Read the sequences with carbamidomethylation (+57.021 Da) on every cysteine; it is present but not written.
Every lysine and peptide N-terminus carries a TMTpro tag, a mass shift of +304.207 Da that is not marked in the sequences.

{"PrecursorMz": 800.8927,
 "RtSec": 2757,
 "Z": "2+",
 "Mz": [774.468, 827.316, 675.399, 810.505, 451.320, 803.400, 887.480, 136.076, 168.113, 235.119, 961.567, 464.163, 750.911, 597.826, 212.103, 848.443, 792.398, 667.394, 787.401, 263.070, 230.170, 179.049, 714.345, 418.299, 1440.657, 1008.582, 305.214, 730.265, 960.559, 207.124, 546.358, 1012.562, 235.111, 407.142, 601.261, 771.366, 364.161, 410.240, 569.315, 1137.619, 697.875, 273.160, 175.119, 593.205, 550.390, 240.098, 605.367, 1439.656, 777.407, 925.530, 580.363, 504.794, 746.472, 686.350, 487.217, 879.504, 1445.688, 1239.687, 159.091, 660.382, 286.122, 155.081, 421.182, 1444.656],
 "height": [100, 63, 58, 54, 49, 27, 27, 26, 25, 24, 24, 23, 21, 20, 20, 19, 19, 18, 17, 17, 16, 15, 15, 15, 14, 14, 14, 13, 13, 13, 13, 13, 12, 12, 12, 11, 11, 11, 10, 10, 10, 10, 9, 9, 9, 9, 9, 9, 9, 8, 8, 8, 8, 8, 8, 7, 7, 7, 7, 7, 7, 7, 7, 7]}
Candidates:
1. LQEVPHEGPMC - high, 99%
Error: -0.1 ppm
Share of listed intensity explained: 39%
Cleavages seen: 9 of 10
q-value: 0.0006
Termini: one end was not made by the enzyme
Order not shown by the fragments: P9-M10
Peak annotations:
m/z 179.049: y1
m/z 286.122: internal GPM
m/z 305.214: whole tag
m/z 364.161: internal PHE
m/z 407.142: y3
m/z 418.299: b1
m/z 421.182: internal PHEG
m/z 464.163: y4
m/z 504.794: b6^2
m/z 546.358: b2
m/z 569.315: b7^2
m/z 593.205: y5
m/z 597.826: b8^2
m/z 675.399: b3
m/z 730.265: y6
m/z 746.472: a4
m/z 774.468: b4
m/z 827.316: y7
m/z 1008.582: b6
m/z 1137.619: b7

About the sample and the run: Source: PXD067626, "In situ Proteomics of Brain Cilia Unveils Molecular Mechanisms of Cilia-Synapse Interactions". The sample comes from Mus musculus. Sample details: extract: streptavidin-enriched biotinylated proteins; fraction: fraction 3. The protease here was trypsin. Which fragmentation method? HCD.